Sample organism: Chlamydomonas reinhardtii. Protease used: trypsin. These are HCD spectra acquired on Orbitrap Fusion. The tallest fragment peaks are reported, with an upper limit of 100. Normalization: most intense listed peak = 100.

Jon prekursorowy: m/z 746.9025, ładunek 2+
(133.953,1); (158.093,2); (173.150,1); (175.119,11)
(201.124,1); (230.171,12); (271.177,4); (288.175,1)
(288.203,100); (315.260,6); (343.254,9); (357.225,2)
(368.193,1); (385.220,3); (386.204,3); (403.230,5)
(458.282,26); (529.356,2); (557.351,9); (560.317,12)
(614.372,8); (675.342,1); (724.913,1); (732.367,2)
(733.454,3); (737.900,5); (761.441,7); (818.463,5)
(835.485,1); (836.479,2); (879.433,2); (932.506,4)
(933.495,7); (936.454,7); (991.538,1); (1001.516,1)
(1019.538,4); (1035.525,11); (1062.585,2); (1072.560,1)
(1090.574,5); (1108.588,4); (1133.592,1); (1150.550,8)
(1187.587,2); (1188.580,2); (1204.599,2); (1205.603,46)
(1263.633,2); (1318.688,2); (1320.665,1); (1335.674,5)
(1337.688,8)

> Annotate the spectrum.
y1 at 175.119 | y2 at 288.203 | y3 at 403.230 | y6 at 675.342 | y7 at 732.367 | y8 at 879.433 | y9 at 936.454 | y10 at 1035.525 | y11 at 1150.550 | b1 at 343.254 | b2 at 458.282 | b3 at 557.351 | b4 at 614.372 | b5 at 761.441 | b6 at 818.463 | b7 at 932.506 | b8 at 1019.538 | b9 at 1090.574 | b10 at 1205.603 | b11 at 1318.688 | y1-NH3 at 158.093 | y2-NH3 at 271.177 | y3-H2O at 385.220 | y3-NH3 at 386.204 | b9-H2O at 1072.560 | b10-H2O at 1187.587 | b10-NH3 at 1188.580 | a1 at 315.260 | a3 at 529.356 | a8 at 991.538 | a9 at 1062.585 | parent-H2O 2+ at 737.900 | intact tag at 230.171

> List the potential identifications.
{"[TMT6plex]-IDVGFGNSAN[Deamidated]LR": "99%"}

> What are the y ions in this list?
y1, y2, y3, y6, y7, y8, y9, y10 and y11.

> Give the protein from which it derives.
Uncharacterized protein (CHLRE_09g392867v5, A0A2K3DCH9), residues 2945 to 2956; the same sequence is also encoded elsewhere (other genes: 1).

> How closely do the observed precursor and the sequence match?
Calculation gives m/z 746.9015, hence an error of +1.3 ppm.

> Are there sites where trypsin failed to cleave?
It has none.